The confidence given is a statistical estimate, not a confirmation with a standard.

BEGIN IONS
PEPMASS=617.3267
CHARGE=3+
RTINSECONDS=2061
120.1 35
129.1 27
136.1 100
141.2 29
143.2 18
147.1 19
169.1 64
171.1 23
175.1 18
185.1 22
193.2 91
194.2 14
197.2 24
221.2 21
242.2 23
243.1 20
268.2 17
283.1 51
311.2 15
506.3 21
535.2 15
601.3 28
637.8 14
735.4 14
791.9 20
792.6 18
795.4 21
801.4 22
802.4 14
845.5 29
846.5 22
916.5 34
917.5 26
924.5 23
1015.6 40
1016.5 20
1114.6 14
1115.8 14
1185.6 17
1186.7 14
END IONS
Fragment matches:
- y1 +K, 147.1
- y4 +PYV, 506.3
- y7 +PQN, 845.5
- y12++, 735.4
- y13++ +I, 791.9
- b2 +AP, 169.1
- b3 +V, 268.2
- y1-H2O, 129.1
- a2, 141.2
- imm(Y), 136.1
ID: APVIEMINHPQNPYVK
Reliability: very likely
Modifications: none
Chemical formula: C84H132N22O23S
Monoisotopic mass: 1848.9556 Da
Share of listed intensity explained: 32%
Cleavages seen: 6 of 15
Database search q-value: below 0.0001
Organism: Escherichia coli
Order not fixed by the main ion series: A1-P2, E5-H9, P10-N12, P13-V15

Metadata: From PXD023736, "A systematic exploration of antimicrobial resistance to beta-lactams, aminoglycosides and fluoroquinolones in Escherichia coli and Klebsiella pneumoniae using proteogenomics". Material from Escherichia coli was analysed. Sample details: material: cell pellet; medium: Mueller-Hinton II broth; time: overnight culture. The digestion used trypsin. Instrument used: Orbitrap Fusion Lumos. Fragmentation used: HCD. Fragment tolerance: 0.5 m/z.